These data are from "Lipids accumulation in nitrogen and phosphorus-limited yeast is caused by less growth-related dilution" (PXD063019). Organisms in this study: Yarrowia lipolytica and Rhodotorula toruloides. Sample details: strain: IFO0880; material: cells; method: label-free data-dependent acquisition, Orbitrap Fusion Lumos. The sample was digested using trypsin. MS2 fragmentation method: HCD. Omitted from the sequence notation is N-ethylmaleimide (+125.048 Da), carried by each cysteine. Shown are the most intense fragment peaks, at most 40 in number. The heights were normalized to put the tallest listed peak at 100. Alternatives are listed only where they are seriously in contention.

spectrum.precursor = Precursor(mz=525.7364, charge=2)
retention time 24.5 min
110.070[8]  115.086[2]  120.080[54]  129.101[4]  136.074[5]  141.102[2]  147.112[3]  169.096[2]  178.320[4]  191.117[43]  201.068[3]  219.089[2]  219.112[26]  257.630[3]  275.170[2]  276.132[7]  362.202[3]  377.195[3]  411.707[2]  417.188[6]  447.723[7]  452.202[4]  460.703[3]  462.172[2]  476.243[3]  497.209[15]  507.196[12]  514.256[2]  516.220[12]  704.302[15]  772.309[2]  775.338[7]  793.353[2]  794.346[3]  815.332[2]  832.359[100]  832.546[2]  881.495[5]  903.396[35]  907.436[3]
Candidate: FAGACNSQK
Confidence: high
Formula: C44H67N13O15S; Monoisotopic mass: 1049.4600 Da; Error: -1.7 ppm; Bond coverage: 8 of 8; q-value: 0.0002; Measured neutral mass: 1049.458 Da; Residues the ladder does not order: none
Assigned peaks:
110.070[8] [unknown]  115.086[2] [unknown]  120.080[54] [F immonium]  129.101[4] [y1-H2O]  136.074[5] [unknown]  141.102[2] [unknown]  147.112[3] [y1]  169.096[2] [unknown]  178.320[4] [unknown]  191.117[43] [a2]  201.068[3] [unknown]  219.089[2] [unknown]  219.112[26] [b2]  257.630[3] [unknown]  275.170[2] [y2]  276.132[7] [b3]  362.202[3] [y3]  377.195[3] [unknown]  411.707[2] [unknown]  417.188[6] [unknown]  447.723[7] [unknown]  452.202[4] [y8²⁺]  460.703[3] [unknown]  462.172[2] [unknown]  476.243[3] [y4]  497.209[15] [unknown]  507.196[12] [unknown]  514.256[2] [unknown]  516.220[12] [unknown]  704.302[15] [y5]  772.309[2] [unknown]  775.338[7] [y6]  793.353[2] [unknown]  794.346[3] [unknown]  815.332[2] [y7-NH3]  832.359[100] [y7]  832.546[2] [unknown]  881.495[5] [unknown]  903.396[35] [y8]  907.436[3] [unknown]